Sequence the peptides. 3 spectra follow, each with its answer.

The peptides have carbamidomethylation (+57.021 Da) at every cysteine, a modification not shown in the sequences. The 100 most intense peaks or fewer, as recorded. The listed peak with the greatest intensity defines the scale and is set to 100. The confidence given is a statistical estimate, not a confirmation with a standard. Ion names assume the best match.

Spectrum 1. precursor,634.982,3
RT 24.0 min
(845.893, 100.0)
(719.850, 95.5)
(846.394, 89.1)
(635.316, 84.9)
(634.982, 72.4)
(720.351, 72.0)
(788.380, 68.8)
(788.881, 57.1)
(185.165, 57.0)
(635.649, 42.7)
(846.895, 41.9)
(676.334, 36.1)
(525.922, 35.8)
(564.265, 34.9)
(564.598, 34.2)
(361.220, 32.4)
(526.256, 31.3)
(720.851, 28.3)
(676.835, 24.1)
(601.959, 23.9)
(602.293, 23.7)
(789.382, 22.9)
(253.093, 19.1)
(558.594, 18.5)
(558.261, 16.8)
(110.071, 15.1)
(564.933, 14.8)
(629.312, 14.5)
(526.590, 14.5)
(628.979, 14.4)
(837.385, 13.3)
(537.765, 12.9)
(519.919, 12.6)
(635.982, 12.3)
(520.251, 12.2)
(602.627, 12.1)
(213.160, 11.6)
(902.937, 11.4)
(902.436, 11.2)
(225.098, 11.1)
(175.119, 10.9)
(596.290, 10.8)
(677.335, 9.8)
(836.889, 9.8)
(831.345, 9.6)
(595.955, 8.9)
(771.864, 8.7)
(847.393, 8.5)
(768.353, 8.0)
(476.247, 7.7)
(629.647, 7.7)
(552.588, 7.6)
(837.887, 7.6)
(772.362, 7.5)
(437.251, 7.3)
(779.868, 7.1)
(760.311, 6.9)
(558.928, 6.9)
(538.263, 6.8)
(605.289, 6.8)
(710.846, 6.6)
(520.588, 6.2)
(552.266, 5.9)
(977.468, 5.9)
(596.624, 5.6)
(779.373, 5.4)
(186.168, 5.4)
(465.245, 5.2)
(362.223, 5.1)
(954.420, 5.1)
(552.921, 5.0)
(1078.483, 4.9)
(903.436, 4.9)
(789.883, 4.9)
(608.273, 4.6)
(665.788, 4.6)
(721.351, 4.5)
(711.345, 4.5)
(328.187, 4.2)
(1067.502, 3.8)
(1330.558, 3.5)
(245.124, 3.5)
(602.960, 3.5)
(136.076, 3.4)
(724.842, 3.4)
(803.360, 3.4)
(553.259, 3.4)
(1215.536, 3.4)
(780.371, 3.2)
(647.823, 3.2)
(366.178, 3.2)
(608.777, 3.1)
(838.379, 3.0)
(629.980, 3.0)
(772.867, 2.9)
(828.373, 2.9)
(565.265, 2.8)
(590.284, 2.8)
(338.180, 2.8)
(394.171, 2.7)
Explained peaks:
175.119: y1
361.220: y3
476.247: y4
605.289: y5
768.353: y6
954.420: y8
1067.502: y9
647.823: y11 2+
676.334: y12 2+
719.850: y13 2+
788.380: y14 2+
525.922: y14 3+
845.893: y15 2+
564.265: y15 3+
902.436: y16 2+
601.959: y16 3+
213.160: b2
328.187: b3
465.245: b4
771.864: b14 2+
245.124: y2-NH3
710.846: y13-H2O 2+
779.373: y14-H2O 2+
779.868: y14-NH3 2+
836.889: y15-H2O 2+
837.385: y15-NH3 2+
185.165: a2
437.251: a4
628.979: p-H2O 3+
634.982: p 3+
225.098: internal-HS
253.093: internal-DH
366.178: internal-IDH
110.071: Imm-H
136.076: Imm-Y
186.168: a2 M+1
362.223: y3 M+1
526.256: y14 3+ M+1
526.590: y14 3+ M+2
564.598: y15 3+ M+1
564.933: y15 3+ M+2
565.265: y15 3+ M+3
602.293: y16 3+ M+1
602.627: y16 3+ M+2
602.960: y16 3+ M+3
629.312: p-H2O 3+ M+1
629.647: p-H2O 3+ M+2
629.980: p-H2O 3+ M+3
635.316: p 3+ M+1
635.649: p 3+ M+2
635.982: p 3+ M+3
676.835: y12 2+ M+1
677.335: y12 2+ M+2
711.345: y13-H2O 2+ M+1
720.351: y13 2+ M+1
720.851: y13 2+ M+2
721.351: y13 2+ M+3
772.362: b14 2+ M+1
772.867: b14 2+ M+2
780.371: y14-NH3 2+ M+1
788.881: y14 2+ M+1
789.382: y14 2+ M+2
789.883: y14 2+ M+3
837.887: y15-NH3 2+ M+1
846.394: y15 2+ M+1
846.895: y15 2+ M+2
847.393: y15 2+ M+3
902.937: y16 2+ M+1
903.436: y16 2+ M+2
Candidate peptides:
* VIDHSGARLGEYEDVSR (99%)
PTMs: none
Stretches of unproven order: A7-R8, G10-E11, V15-S16
Further peaks fit a co-eluting peptide: RSEEEEAPPDGAVAEYR (3+, m/z 635.63): y2 338.180, y4 538.263, b6 760.311, b7 831.345, y9 977.468

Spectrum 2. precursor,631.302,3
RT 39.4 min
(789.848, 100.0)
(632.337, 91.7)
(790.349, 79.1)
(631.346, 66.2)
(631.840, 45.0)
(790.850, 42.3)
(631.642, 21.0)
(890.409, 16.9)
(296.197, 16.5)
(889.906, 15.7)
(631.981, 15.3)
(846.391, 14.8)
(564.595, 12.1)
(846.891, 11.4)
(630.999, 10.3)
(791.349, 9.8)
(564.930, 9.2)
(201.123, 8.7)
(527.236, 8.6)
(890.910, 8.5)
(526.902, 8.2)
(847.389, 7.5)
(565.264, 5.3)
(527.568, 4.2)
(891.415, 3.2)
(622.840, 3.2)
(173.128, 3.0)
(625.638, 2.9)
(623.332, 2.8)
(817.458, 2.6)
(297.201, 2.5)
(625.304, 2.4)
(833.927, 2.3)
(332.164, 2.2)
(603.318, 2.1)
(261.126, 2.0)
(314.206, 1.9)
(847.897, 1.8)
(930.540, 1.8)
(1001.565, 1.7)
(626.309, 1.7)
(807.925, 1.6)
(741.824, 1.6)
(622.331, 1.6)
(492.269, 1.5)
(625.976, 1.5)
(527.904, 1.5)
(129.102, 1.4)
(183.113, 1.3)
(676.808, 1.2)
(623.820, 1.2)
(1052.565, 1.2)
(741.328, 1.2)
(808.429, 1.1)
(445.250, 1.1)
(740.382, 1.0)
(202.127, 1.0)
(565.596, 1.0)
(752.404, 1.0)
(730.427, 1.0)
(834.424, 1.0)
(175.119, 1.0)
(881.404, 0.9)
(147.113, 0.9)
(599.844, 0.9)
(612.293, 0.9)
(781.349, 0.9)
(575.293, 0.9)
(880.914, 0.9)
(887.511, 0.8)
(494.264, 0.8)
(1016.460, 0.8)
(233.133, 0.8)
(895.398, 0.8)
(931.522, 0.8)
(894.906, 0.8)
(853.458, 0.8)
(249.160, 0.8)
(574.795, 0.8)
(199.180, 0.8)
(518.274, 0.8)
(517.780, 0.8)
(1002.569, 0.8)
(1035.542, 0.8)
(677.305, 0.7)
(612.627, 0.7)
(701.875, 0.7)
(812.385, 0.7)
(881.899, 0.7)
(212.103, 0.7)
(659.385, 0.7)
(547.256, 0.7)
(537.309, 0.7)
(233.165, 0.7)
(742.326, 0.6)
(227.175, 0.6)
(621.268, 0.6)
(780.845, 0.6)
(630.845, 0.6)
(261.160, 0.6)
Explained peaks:
147.113: y1
537.309: y4
741.328: y11 2+
789.848: y12 2+
526.902: y12 3+
846.391: y13 2+
564.595: y13 3+
889.906: y14 2+
201.123: b2
314.206: b3
129.102: y1-H2O
780.845: y12-H2O 2+
183.113: b2-H2O
296.197: b3-H2O
173.128: a2
625.304: p-H2O 3+
202.127: b2 M+1
297.201: b3-H2O M+1
527.236: y12 3+ M+1
527.568: y12 3+ M+2
527.904: y12 3+ M+3
564.930: y13 3+ M+1
565.264: y13 3+ M+2
565.596: y13 3+ M+3
625.638: p-H2O 3+ M+1
625.976: p-H2O 3+ M+2
626.309: p-H2O 3+ M+3
741.824: y11 2+ M+1
742.326: y11 2+ M+2
781.349: y12-H2O 2+ M+1
790.349: y12 2+ M+1
790.850: y12 2+ M+2
791.349: y12 2+ M+3
846.891: y13 2+ M+1
847.389: y13 2+ M+2
847.897: y13 2+ M+3
890.409: y14 2+ M+1
890.910: y14 2+ M+2
891.415: y14 2+ M+3
Candidate peptides:
* ISIPEEEYSCFSFRK (90%)
PTMs: only the fixed ones
Stretches of unproven order: E5-F11, S12-R14

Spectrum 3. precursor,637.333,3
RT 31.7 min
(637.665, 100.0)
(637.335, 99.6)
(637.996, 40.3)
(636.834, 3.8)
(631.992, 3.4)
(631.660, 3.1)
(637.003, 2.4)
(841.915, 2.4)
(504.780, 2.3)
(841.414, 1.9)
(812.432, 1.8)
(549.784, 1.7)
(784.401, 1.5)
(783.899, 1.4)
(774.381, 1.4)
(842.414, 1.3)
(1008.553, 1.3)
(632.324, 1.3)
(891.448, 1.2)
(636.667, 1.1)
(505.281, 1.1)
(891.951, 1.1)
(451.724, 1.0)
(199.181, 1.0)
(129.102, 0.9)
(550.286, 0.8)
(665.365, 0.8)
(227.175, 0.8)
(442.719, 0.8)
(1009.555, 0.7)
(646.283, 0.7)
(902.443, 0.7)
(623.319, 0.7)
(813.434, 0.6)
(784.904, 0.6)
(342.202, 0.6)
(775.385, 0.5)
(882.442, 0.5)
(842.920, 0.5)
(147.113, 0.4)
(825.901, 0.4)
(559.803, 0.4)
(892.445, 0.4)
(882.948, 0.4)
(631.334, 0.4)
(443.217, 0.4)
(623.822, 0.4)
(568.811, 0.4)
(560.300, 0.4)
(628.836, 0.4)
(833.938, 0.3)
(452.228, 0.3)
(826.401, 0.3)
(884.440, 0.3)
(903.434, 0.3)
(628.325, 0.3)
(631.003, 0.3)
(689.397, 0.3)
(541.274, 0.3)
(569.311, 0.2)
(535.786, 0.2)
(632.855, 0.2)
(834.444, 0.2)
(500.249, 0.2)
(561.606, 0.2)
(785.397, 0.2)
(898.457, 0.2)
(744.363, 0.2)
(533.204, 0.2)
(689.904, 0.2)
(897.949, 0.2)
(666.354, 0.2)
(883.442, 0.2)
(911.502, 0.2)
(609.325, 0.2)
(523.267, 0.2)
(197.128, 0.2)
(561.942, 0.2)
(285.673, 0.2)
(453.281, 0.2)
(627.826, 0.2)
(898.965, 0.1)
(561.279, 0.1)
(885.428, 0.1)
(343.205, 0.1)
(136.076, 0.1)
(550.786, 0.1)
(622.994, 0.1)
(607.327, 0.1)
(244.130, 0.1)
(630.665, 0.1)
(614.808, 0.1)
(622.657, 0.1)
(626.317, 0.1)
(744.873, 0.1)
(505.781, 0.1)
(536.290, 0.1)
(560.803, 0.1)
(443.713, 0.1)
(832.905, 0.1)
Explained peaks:
147.113: y1
665.365: y6
812.432: y7
911.502: y8
1008.553: y9
504.780: y9 2+
568.811: y10 2+
632.855: y11 2+
689.397: y12 2+
833.938: y14 2+
891.448: y15 2+
244.130: b2
533.204: b4
646.283: b5
774.381: b6
902.443: b7
451.724: b7 2+
500.249: b8 2+
549.784: b9 2+
623.319: b10 2+
744.363: b13 2+
825.901: b14 2+
882.442: b15 2+
129.102: y1-H2O
884.440: b7-H2O
442.719: b7-H2O 2+
541.274: b9-NH3 2+
614.808: b10-NH3 2+
631.334: p-H2O 3+
631.660: p-NH3 3+
637.335: p 3+
197.128: internal-PV
453.281: internal-KQPV
136.076: Imm-Y
443.217: b7-H2O 2+ M+1
452.228: b7 2+ M+1
505.281: y9 2+ M+1
505.781: y9 2+ M+2
550.286: b9 2+ M+1
550.786: b9 2+ M+2
569.311: y10 2+ M+1
623.822: b10 2+ M+1
631.992: p-NH3 3+ M+1
632.324: p-NH3 3+ M+2
637.665: p 3+ M+1
637.996: p 3+ M+2
689.904: y12 2+ M+1
775.385: b6 M+1
813.434: y7 M+1
826.401: b14 2+ M+1
834.444: y14 2+ M+1
882.948: b15 2+ M+1
883.442: b15 2+ M+2
891.951: y15 2+ M+1
892.445: y15 2+ M+2
1009.555: y9 M+1
Candidate peptides:
* KDCEIKQPVFGANYIK (99%)
PTMs: only the fixed ones
Stretches of unproven order: C3-E4, G11-N13

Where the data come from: The experiment used HCD for fragmentation. These are synthetic peptides, not a digest.